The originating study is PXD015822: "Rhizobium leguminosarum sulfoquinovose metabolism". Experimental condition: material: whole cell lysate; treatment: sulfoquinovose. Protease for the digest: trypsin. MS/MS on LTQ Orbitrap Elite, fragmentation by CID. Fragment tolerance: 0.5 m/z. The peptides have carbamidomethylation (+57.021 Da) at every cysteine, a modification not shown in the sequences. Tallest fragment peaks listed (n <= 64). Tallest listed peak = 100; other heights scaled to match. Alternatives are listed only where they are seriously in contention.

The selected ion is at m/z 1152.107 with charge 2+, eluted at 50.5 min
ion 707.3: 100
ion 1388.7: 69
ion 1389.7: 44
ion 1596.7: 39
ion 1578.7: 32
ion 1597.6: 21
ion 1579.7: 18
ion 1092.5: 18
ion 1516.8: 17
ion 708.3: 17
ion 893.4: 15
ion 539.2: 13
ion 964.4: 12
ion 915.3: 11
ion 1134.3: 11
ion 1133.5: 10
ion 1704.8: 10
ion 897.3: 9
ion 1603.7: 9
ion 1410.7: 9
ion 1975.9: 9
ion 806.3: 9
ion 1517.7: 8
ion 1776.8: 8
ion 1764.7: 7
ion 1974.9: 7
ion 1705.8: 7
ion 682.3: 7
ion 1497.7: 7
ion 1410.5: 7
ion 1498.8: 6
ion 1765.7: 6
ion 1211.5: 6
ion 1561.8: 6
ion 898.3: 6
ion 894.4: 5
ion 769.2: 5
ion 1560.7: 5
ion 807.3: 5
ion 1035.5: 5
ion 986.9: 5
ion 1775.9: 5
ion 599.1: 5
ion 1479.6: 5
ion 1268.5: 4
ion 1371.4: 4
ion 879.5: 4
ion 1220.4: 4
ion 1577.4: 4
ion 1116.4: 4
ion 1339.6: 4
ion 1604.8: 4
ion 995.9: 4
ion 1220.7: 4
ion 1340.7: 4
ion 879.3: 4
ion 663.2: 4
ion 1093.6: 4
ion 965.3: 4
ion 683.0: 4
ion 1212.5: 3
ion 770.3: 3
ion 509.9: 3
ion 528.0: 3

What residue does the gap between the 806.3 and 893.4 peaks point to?
Observed difference: 87.1. Matching residue: serine (S). Residue mass: 87.0.

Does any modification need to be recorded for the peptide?
None.

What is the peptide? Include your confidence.
AAAVGSAATSQPAQGAASVPAPIGPR, probability 99%

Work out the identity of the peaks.
y5 = 539.2, b8 = 599.1, b9-H2O = 682.3, y7 = 707.3, y7 isotope = 708.3, b10-H2O = 769.2, y8 = 806.3, y8 isotope = 807.3, y9 = 893.4, y9 isotope = 894.4, b11-H2O = 897.3, b11 = 915.3, y10 = 964.4, y10 isotope = 965.3, y22-H2O++ = 986.9, y22++ = 995.9, y11 = 1035.5, y12 = 1092.5, y12 isotope = 1093.6, y25++ = 1116.4, b14 = 1211.5, b14 isotope = 1212.5, y13 = 1220.4, b15 = 1268.5, b16 = 1339.6, b16 isotope = 1340.7, y15 = 1388.7, y15 isotope = 1389.7, b17 = 1410.7, b18-H2O = 1479.6, b18 = 1497.7, y16 = 1516.8, y16 isotope = 1517.7, b19-H2O = 1578.7, b19 = 1596.7, b19 isotope = 1597.6, y17 = 1603.7, y17 isotope = 1604.8, y18 = 1704.8, y18 isotope = 1705.8, b21 = 1764.7, b21 isotope = 1765.7, y19 = 1775.9, b23 = 1974.9, b23 isotope = 1975.9